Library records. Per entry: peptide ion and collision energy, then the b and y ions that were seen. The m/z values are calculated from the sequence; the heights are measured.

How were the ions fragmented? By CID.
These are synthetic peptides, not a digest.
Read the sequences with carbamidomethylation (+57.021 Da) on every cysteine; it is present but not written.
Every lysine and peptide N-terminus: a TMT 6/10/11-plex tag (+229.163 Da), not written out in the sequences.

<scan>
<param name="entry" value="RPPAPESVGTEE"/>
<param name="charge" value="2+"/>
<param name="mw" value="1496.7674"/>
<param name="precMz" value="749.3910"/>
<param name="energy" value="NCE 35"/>
<mz>675.8644 1112.5106 611.3431 651.4139 386.2713 877.5093 560.8193 439.2583 847.3680 964.5413 483.3241 532.3085 1063.6097 1120.6312 580.3768 621.2726 1221.6790 534.2406 918.4051 1015.4578 378.1507 435.1722 1350.7214 277.1030 750.3152</mz>
<RelativeIntensity>100 48 36 33 32 30 27 26 22 21 18 17 17 12 8 7 6 5 4 4 2 2 2 1 1</RelativeIntensity>
<ann>"b11++" "y11" "b10++" "b4" "b1" "b6" "b9++" "b6++" "y8" "b7" "b2" "b8++" "b8" "b9" "b3" "y6" "b10" "y5" "y9" "y10" "y3" "y4" "b11" "y2" "y7"</ann>
</scan>

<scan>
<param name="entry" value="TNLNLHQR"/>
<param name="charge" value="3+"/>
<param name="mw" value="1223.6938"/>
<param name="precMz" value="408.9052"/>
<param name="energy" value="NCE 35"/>
<mz>440.2365 445.2608 672.3878 303.1775 553.3205 558.3448 220.6219 390.7274 461.7690 785.4719 277.1639 175.1190 667.3634 331.2179 525.7983 334.1854 447.7488</mz>
<RelativeIntensity>100 61 52 51 41 38 29 26 20 19 18 16 15 14 14 12 10</RelativeIntensity>
<ann>"y3" "b2" "b4" "y2" "y4" "b3" "y3++" "y6++" "b6++" "b5" "y4++" "y1" "y5" "b1" "b7++" "y5++" "y7++"</ann>
</scan>

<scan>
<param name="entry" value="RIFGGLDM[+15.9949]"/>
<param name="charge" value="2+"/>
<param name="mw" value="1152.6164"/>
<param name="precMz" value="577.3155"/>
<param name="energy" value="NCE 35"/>
<mz>494.7925 499.3554 437.2790 873.5508 988.5778</mz>
<RelativeIntensity>100 5 4 2 2</RelativeIntensity>
<ann>"b7++" "b2" "b6++" "b6" "b7"</ann>
</scan>

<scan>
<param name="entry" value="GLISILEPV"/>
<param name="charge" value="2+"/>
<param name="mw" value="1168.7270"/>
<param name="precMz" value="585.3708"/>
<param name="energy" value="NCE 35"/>
<mz>955.6025 215.1390 826.5599 713.4759 344.1816 513.3598 457.2657 600.3918 657.3818</mz>
<RelativeIntensity>100 56 12 8 4 3 2 1 1</RelativeIntensity>
<ann>"b7" "y2" "b6" "b5" "y3" "b3" "y4" "b4" "y6"</ann>
</scan>